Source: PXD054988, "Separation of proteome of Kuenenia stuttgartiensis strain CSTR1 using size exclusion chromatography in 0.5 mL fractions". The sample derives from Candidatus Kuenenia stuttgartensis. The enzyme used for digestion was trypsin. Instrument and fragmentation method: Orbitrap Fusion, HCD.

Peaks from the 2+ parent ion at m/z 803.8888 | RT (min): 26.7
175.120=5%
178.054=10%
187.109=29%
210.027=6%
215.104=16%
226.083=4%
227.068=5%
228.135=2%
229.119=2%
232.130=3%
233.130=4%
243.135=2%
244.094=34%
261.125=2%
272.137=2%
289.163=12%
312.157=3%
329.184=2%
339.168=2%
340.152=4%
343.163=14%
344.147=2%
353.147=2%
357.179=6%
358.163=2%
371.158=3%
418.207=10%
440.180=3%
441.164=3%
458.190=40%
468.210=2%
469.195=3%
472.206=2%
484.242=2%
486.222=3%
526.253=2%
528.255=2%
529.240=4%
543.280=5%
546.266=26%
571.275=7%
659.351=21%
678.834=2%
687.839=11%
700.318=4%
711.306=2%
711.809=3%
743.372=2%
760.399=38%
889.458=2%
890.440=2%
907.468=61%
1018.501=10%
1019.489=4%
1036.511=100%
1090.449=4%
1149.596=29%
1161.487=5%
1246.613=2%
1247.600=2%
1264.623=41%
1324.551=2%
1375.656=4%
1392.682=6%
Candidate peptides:
1. DVQDIEFTIQENR - 99%
Molecular formula: C68H107N19O26; Intensity explained: 88%; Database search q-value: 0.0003; Neutral mass: 1605.763 Da
Matched peaks: 175.120 -> y1; 289.163 -> y2; 418.207 -> y3; 546.266 -> y4; 659.351 -> y5; 760.399 -> y6; 907.468 -> y7; 1036.511 -> y8; 1149.596 -> y9; 1264.623 -> y10; 1392.682 -> y11; 215.104 -> b2; 343.163 -> b3; 458.190 -> b4; 571.275 -> b5; 700.318 -> b6; 272.137 -> y2-NH3; 528.255 -> y4-H2O; 529.240 -> y4-NH3; 743.372 -> y6-NH3; 889.458 -> y7-H2O; 890.440 -> y7-NH3; 1018.501 -> y8-H2O; 1019.489 -> y8-NH3; 1246.613 -> y10-H2O; 1247.600 -> y10-NH3; 1375.656 -> y11-NH3; 687.839 -> y11-H2O^2+; 440.180 -> b4-H2O; 441.164 -> b4-NH3; 187.109 -> a2; 543.280 -> a5; 228.135 -> int(VQ); 229.119 -> int(DI); 243.135 -> int(IE); 244.094 -> int(QD); 340.152 -> int(DIE-H2O); 357.179 -> int(QDI); 358.163 -> int(DIE); 486.222 -> int(QDIE)